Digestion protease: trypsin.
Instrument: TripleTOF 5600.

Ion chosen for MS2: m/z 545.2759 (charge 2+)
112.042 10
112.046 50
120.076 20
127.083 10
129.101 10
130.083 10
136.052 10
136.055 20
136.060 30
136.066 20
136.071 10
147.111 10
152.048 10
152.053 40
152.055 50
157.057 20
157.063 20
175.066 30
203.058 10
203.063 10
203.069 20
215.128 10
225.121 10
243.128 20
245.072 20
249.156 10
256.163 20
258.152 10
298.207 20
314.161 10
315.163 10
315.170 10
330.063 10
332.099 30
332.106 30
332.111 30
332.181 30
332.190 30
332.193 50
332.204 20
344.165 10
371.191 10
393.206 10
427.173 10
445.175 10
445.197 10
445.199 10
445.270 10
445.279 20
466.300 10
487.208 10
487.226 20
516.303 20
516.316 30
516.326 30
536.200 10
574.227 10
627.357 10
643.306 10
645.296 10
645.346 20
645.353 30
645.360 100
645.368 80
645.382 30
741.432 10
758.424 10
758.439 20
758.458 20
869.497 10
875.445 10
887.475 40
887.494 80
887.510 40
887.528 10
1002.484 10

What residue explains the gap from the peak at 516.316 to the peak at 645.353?
The gap equals 129.037 and corresponds to glutamate (E), which has a residue mass of 129.043.

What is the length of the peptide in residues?
Length: 10 residues.

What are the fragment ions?
147.111,y1 +K
332.193,y3 +GQ
445.279,y4 +I
516.316,y5 +A
645.353,y6 +E
758.439,y7 +L
887.475,y8 +E
203.069,b2 +SD
332.111,b3 +E
445.197,b4 +L
574.227,b5 +E
129.101,y1-18
315.163,y3-17
627.357,y6-18

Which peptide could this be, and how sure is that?
SDELEAIGQK (high)

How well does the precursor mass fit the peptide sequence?
Since the calculated m/z is 545.2748, the error works out to +2.1 ppm.

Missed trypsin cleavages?
Missed cleavages: none.

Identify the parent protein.
Eukaryotic translation initiation factor 3 subunit A (CHLRE_13g564250v5, A0A2K3CZ51), residues 22 to 31.